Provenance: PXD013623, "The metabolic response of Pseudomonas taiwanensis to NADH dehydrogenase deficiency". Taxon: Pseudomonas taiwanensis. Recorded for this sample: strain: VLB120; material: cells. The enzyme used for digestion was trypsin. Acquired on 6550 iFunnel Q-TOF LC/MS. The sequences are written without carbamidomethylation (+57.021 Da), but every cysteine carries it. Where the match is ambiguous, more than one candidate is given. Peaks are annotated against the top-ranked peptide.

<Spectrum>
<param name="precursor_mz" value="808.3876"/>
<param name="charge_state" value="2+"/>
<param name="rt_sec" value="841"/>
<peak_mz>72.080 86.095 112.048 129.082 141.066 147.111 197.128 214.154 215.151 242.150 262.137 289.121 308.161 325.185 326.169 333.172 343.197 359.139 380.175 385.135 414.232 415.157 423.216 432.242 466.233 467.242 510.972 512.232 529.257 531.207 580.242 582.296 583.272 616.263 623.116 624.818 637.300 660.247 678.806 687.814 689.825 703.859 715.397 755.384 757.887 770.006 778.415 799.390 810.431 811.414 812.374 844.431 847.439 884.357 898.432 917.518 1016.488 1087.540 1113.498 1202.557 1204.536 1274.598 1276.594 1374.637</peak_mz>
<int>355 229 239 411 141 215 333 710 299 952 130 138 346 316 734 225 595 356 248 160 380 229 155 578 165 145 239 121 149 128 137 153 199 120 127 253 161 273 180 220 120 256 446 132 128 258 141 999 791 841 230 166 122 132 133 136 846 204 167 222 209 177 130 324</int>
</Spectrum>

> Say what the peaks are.
m/z 147.11: y1 +K
m/z 262.14: y2 +D
m/z 333.17: y3 +A
m/z 432.24: y4 +V
m/z 715.40: y7 +PSV
m/z 844.43: y8 +E
m/z 1016.49: y10 +GD
m/z 1087.54: y11 +A
m/z 1202.56: y12 +N[Deamidated]
m/z 637.30: y13^2 +A
m/z 1374.64: y14 +T
m/z 687.81: y14^2
m/z 242.15: b2 +QI
m/z 343.20: b3 +T
m/z 414.23: b4 +A
m/z 529.26: b5 +N[Deamidated]
m/z 678.81: y14-H2O^2
m/z 325.19: b3-H2O
m/z 326.17: b3-NH3
m/z 512.23: b5-NH3
m/z 582.30: b6-H2O
m/z 583.27: b6-NH3
m/z 884.36: b9-NH3
m/z 214.15: a2
m/z 799.39: p-H2O^2
m/z 72.08: immonium V
m/z 86.10: immonium L/I

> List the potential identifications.
QITAN[Deamidated]AGDEPSVVADK
Estimated confidence: high

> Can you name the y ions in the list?
y1, y2, y3, y4, y7, y8, y10, y11, y12, y13 and y14.

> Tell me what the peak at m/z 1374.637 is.
The peak at m/z 1374.637 is y14: the last 14 residues (TANAGDEPSVVADK), charge 1+.